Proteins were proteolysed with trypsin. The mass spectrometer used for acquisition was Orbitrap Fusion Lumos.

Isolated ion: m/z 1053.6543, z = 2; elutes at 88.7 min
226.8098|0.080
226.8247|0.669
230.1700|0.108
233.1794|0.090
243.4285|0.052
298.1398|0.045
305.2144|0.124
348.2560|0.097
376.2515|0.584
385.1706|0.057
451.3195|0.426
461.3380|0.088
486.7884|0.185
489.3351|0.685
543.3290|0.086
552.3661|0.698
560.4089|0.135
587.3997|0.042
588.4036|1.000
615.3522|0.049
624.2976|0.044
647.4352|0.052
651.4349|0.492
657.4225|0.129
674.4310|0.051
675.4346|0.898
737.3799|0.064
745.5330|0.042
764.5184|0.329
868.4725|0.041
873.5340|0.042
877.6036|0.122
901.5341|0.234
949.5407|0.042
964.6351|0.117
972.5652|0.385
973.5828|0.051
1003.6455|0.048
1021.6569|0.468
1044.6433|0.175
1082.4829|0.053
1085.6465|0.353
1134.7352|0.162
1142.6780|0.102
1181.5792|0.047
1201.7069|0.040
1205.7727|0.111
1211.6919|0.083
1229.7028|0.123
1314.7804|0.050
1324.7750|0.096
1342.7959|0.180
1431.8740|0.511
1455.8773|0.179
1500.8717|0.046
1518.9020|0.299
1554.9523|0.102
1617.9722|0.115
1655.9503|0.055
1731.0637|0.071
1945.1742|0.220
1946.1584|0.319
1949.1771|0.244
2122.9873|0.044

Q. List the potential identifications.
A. [+304.2071]-ALVSPEAIGSLIVTK[+304.2071] (high)

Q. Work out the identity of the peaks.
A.
- 451.32: y1
- 552.37: y2
- 651.43: y3
- 764.52: y4
- 877.60: y5
- 964.64: y6
- 1021.66: y7
- 1134.74: y8
- 1205.77: y9
- 1431.87: y11
- 1518.90: y12
- 1617.97: y13
- 1731.06: y14
- 376.25: b1
- 489.34: b2
- 588.40: b3
- 675.43: b4
- 901.53: b6
- 972.57: b7
- 1085.65: b8
- 1142.68: b9
- 1229.70: b10
- 1342.80: b11
- 1455.88: b12
- 1554.95: b13
- 1003.65: y7-H2O
- 657.42: b4-H2O
- 1211.69: b10-H2O
- 1324.78: b11-H2O
- 348.26: a1
- 461.34: a2
- 560.41: a3
- 873.53: a6
- 1201.71: a10
- 1044.64: p-H2O++
- 298.14: internal PEA
- 385.17: internal SPEA
- 305.21: whole tag

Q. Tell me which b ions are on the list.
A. b1, b2, b3, b4, b6, b7, b8, b9, b10, b11, b12 and b13.

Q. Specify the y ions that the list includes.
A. y1, y2, y3, y4, y5, y6, y7, y8, y9, y11, y12, y13 and y14.

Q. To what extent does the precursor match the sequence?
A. The mass error is -0.8 ppm, as the calculated m/z is 1053.6551.